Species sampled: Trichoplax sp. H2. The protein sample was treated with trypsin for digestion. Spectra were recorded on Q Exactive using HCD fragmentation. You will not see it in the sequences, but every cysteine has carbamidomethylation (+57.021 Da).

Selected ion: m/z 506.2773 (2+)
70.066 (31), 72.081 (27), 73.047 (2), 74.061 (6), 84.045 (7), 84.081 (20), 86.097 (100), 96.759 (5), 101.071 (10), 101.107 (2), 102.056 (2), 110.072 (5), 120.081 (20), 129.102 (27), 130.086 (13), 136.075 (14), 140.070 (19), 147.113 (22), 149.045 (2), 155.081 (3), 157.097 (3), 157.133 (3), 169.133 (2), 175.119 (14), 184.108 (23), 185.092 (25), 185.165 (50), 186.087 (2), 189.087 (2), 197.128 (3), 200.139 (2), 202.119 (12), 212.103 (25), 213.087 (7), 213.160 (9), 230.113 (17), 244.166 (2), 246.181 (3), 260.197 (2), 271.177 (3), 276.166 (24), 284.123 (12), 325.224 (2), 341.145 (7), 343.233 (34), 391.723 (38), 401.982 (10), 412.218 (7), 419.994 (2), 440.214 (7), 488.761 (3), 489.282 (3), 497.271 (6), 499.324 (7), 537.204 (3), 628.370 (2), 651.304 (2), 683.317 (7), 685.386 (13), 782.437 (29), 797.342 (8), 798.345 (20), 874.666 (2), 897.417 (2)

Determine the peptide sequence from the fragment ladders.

Precursor: m/z 506.2773; charge: 2+; neutral mass: 1010.540 Da.

y-ion ladder, read starting at the C-terminus, from H2O plus a proton (19.018):
y1 147.113: +128.095 = K
y2 246.181: +99.068 = V
y3 343.233: +97.052 = P
y? 499.324: +156.091 = a mass that would fit R, or G + V
y? 628.370: +129.046 = E
y? 685.386: +57.016 = G
y? 782.437: +97.051 = P
From the final y ion to the whole peptide (MH+): 229.11 = a mass that would fit Q + T

Combined: [gap 229.11]PGE[gap 156.091]PVK. These steps give only the mass of each gap.

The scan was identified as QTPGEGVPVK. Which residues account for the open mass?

The gap of 229.11 is QT, calculated 229.106.
The gap of 156.091 is GV, calculated 156.090.
Total: 1010.540 Da calculated, 1010.540 Da from the precursor.

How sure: confident, 99%
Peak assignments:
* 391.723 = y8^2
* 343.233 = y3
* 70.066 = immonium P
* 782.437 = y8
* 72.081 = immonium V
* 129.102 = y1-H2O
* 212.103 = b2-H2O
* 147.113 = y1
* 84.081 = immonium K-NH3
* 230.113 = b2
* 130.086 = y1-NH3
* 685.386 = y7
* 202.119 = a2
* 284.123 = internal PGE
* 101.071 = a1
* 440.214 = internal PGEGV
* 341.145 = internal PGEG
* 499.324 = y5
* 84.045 = immonium E-H2O
* 213.087 = b2-NH3
* 74.061 = immonium T
* 497.271 = prec-H2O^2
* 246.181 = y2
* 651.304 = b7-H2O
* 102.056 = immonium E
* 325.224 = y3-H2O
* 101.107 = immonium K
* 628.370 = y6